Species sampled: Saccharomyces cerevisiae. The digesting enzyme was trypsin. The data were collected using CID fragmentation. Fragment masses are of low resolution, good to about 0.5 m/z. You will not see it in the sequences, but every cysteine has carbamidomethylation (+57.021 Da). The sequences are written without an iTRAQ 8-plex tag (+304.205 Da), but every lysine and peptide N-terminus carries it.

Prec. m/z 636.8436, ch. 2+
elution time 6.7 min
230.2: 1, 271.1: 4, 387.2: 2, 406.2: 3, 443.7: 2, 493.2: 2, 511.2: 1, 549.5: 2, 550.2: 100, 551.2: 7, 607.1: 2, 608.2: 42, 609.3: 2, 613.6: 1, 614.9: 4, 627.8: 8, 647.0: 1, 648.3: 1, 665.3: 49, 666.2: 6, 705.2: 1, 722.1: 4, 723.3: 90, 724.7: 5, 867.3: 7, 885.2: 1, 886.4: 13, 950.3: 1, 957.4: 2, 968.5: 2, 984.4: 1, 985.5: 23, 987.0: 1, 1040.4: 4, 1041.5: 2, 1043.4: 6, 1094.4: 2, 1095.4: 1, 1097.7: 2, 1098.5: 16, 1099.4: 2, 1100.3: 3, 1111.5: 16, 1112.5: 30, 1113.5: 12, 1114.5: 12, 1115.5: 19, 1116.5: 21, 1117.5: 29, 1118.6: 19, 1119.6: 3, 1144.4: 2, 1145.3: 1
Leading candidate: TSDDYVLR
ID confidence: 0.99
Chemical formula: C48[13C]7H89N14[15N]O19; Error: +4.9 ppm; Share of listed intensity explained: 63%; Observed mass: 1271.673 Da; Stretches of unproven order: S2-D3
Assignments:
y2-NH3 271.1
y3 387.2
b1 406.2
y4 550.2
y4 13C 551.2
b3 608.2
b3 13C 609.3
parent-H2O++ 627.8
y5 665.3
y5 13C 666.2
b4-H2O 705.2
b4 723.3
y7 867.3
b5 886.4
b6 985.5
b7 1098.5
b7 13C 1099.4